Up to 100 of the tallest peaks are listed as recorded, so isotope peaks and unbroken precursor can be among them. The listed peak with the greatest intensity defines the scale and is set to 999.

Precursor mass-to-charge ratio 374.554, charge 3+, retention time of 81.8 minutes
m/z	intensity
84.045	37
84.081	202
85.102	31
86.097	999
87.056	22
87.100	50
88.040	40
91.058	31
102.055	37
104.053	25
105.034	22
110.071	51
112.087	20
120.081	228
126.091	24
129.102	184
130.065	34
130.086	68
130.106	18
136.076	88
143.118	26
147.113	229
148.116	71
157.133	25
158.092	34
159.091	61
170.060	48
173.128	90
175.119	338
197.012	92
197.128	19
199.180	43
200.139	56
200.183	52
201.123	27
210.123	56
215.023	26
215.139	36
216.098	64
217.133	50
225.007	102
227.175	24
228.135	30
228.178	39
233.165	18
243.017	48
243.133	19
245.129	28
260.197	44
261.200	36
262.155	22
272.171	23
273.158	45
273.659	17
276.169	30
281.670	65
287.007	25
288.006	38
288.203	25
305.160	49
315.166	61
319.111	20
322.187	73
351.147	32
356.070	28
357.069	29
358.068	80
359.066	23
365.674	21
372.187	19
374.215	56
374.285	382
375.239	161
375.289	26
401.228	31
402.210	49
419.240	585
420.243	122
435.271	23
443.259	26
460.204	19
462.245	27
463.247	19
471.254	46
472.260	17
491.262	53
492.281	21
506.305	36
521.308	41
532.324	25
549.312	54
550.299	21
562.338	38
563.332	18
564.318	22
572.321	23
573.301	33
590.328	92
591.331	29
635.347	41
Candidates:
  FKTNVLPFR | near certain
PTMs: none; Backbone bonds with an ion: 6 of 8; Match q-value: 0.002; From protein: DNA-directed RNA polymerase II subunit GRINL1A (POLR2M, P0CAP2); Position in protein: 249-257; Taxon: Homo sapiens; Order not fixed by the main ion series: F1-K2, T3-N4
Annotation:
mz,ion
84.081,immonium K-NH3
86.097,immonium L/I
87.056,immonium N
87.100,immonium L/I isotope
112.087,immonium R-NH3
120.081,immonium F
158.092,y1-NH3
175.119,y1
210.123,y3++
216.098,internal TN
217.133,internal PF-CO
245.129,internal PF
276.169,b2
305.160,y2-NH3
315.166,internal TNV
322.187,y2
401.228,y3-H2O
402.210,y3-NH3
419.240,y3
420.243,y3 isotope
443.259,internal KTNV
491.262,b4
532.324,y4
562.338,a5
572.321,b5-H2O
573.301,b5-NH3
590.328,b5
591.331,b5 isotope

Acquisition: The study's record names Homo sapiens and Mus musculus. Digestion was done with trypsin. Note that the instrument was Q Exactive.